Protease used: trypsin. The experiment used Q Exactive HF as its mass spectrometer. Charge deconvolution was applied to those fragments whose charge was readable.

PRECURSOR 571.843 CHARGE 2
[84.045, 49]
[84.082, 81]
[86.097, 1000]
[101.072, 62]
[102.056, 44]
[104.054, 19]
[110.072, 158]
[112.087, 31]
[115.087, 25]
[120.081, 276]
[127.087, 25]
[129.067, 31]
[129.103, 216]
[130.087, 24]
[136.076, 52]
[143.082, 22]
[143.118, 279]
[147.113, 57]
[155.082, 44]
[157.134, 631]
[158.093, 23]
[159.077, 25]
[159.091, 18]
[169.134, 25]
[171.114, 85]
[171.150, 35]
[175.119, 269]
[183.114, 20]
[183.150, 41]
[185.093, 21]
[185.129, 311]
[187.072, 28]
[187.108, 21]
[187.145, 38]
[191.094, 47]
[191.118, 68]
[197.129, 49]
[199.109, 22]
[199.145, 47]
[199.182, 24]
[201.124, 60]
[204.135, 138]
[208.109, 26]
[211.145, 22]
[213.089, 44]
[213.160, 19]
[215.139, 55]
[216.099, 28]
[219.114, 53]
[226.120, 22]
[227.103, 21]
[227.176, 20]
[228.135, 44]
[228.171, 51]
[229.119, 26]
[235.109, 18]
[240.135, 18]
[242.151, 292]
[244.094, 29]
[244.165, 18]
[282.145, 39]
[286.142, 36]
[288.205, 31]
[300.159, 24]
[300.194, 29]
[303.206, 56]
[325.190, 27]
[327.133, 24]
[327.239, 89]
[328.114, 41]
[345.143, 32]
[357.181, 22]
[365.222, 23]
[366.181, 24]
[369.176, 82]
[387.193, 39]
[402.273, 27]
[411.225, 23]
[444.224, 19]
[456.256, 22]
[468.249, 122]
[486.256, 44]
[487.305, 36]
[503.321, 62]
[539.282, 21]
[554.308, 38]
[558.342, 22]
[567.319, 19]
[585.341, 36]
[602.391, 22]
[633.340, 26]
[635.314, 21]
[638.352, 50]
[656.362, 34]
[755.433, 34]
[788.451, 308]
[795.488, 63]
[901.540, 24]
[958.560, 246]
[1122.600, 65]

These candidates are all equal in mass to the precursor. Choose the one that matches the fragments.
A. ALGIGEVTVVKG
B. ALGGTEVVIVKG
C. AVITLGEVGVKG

Option A.

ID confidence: 99%
Fragment matches: Imm-E-18 at 84.045, Imm-K-17 at 84.082, Imm-L/I at 86.097, Imm-E at 102.056, int(LG-28) at 143.118, a2 at 157.134, int(GE-28) at 159.077, int(LG) at 171.114, int(VV-28) at 171.150, int(VT-18) at 183.114, b2 at 185.129, int(GE) at 187.072, y2-17 at 187.108, int(VV) at 199.145, int(VT) at 201.124, y2 at 204.135, int(GIG) at 228.135, int(VK) at 228.171, int(EV) at 229.119, b3 at 242.151, int(IGE-18) at 282.145, int(GEV) at 286.142, int(IGE) at 300.159, int(VTV) at 300.194, y3 at 303.206, int(VVK) at 327.239, y4 at 402.273, y5 at 503.321, y6 at 602.391, y8 at 788.451, y9 at 901.540, y10 at 958.560